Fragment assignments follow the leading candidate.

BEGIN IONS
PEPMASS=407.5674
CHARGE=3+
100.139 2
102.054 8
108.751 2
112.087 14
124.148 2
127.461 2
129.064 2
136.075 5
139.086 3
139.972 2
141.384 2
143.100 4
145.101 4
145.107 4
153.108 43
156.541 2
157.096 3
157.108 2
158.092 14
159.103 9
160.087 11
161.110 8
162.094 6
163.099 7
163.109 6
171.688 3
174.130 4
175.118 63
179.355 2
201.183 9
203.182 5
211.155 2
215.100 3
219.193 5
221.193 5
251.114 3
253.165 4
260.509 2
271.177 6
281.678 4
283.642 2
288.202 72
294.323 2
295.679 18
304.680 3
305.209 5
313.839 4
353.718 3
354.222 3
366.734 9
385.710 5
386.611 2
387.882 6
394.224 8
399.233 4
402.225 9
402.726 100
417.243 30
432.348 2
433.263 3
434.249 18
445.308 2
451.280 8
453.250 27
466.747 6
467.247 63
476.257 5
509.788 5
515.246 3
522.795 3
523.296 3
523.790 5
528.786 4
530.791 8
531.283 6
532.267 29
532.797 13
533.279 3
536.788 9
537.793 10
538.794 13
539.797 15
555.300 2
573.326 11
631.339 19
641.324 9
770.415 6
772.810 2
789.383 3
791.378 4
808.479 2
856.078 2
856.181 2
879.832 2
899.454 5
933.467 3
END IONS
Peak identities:
y1 +R: 175.118
y2 +L: 288.202
y3 +E: 417.243
y4 +D: 532.267
y5 +V: 631.339
y6²⁺ +R: 394.224
b1 +(itraq8)-E: 434.249
b2²⁺ +R: 295.679
b4²⁺ +VD: 402.726
b5²⁺ +E: 467.247
b6²⁺ +L: 523.790
y1-H2O: 157.108
y1-NH3: 158.092
y2-NH3: 271.177
y3-H2O: 399.233
y4-NH3: 515.246
y6-NH3: 770.415
y6-NH3²⁺: 385.710
b2-NH3: 573.326
internal VD: 215.100
immonium E: 102.054
immonium R-NH3: 112.087
tag ion: 305.209
y4 13C: 533.279
Best candidate: (itraq8)-ERVDELR
ID confidence: 0.99
Calculated monoisotopic mass: 1219.6828 Da
Precursor error: -1.9 ppm
Explained intensity: 56%
Bonds covered: 6 of 6
Neutral mass: 1219.680 Da
Order not shown by the fragments: none

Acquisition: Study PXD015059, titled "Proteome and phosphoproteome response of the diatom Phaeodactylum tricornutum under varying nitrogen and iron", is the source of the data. Source species: Phaeodactylum tricornutum. The sample: material: cells; fraction: fraction 2. Run on LTQ Orbitrap Velos.